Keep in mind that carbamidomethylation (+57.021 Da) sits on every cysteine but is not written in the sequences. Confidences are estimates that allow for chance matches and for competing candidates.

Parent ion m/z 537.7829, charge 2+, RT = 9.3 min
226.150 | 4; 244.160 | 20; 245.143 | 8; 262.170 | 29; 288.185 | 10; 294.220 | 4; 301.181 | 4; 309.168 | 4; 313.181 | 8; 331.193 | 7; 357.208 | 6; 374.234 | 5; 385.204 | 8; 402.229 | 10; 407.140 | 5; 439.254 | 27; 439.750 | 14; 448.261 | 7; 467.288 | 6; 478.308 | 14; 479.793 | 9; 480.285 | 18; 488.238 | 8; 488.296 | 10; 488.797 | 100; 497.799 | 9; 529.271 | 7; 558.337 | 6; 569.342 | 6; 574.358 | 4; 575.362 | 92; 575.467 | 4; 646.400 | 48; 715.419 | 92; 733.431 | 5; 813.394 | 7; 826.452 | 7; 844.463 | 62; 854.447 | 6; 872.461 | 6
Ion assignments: 294.220 y2, 478.308 y4, 575.362 y5, 288.185 y5^2, 646.400 y6, 813.394 y7, 262.170 b2, 558.337 y5-17, 715.419 y7-98, 844.463 y8-98, 244.160 b2-18, 245.143 b2-17, 331.193 b3-98, 402.229 b4-98, 488.797 precursor-98^2, 529.271 precursor-17^2
Assignment: K[Label:2H(4)]ES[Phospho]APPSLR[Label:13C(6)]
Estimated probability: 0.99
Calculated monoisotopic mass: 1073.5516 Da
Precursor error: -0.3 ppm
Share of listed intensity explained: 73%
Source protein: Histone deacetylase 7 (HDAC7, Q8WUI4)
Protein's organism: Homo sapiens
Neutral mass: 1073.551 Da
Residues the ladder does not order: K1-E2, P6-S7, L8-R9

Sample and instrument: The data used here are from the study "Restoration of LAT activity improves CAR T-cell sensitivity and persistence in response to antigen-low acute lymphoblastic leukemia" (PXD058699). Material from Homo sapiens was analysed. Experimental condition: strain: Jurkat (CD22BBz CAR clone) co-incubated with NALM6; material: cells; time: 15 min co-incubation; extract: phosphopeptides (TiO2 and Fe-NTA enrichment); fraction: high pH fraction 5. Peptides were generated by digestion with trypsin. MS2 spectra: HCD, acquired on Q Exactive HF-X.